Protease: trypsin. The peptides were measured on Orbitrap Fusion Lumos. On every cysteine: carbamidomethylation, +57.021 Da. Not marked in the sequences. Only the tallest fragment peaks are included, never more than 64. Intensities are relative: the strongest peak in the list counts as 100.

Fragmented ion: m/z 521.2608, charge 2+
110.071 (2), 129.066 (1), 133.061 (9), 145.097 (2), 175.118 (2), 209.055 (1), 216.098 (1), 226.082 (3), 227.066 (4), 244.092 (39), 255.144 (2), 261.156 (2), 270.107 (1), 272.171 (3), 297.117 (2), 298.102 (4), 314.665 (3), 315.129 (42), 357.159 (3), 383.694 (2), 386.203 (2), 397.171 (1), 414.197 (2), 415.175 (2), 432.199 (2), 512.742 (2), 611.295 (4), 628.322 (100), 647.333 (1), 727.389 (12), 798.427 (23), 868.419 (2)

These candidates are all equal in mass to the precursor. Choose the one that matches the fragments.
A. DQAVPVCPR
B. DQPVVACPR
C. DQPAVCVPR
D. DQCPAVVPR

A: DQAVPVCPR. Matched fragment ions of the b and y series: 10 for A, 5 for B, 4 for C and 4 for D.

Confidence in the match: secure, 99%
Fragment annotation: 628.322 (y(5)+), 315.129 (b(3)+), 244.092 (b(2)+), 798.427 (y(7)+), 727.389 (y(6)+), 227.066 (b(2)-NH3+), 611.295 (y(5)-NH3+), 298.102 (b(3)-NH3+), 314.665 (y(5)++), 357.159 (PVC internal), 226.082 (b(2)-H2O+), 272.171 (y(2)+), 415.175 (y(3)-NH3+), 432.199 (y(3)+), 386.203 (a(4)+), 297.117 (b(3)-H2O+), 414.197 (b(4)+), 255.144 (y(2)-NH3+), 175.118 (y(1)+), 512.742 (precursor-NH3++), 216.098 (a(2)+), 397.171 (b(4)-NH3+)